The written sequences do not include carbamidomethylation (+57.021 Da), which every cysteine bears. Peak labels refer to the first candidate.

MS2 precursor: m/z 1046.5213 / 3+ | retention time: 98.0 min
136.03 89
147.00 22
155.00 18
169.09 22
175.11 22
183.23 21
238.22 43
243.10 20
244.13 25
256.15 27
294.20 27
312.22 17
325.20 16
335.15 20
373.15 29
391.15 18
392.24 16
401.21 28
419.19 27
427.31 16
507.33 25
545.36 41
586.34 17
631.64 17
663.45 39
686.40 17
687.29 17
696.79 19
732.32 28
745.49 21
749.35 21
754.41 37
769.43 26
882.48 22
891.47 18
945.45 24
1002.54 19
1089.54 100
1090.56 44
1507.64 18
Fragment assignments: nothing assigned
Top hit: unidentified
Precursor neutral mass: 3136.542 Da

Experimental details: The analysed material came from Salmonella phage SPN3US. The sample: material: cells; medium: M9CA medium with glucose. Proteins were subjected to digestion with trypsin. MS/MS acquired on Orbitrap Fusion Lumos. Fragment m/z values are accurate only to about 0.5.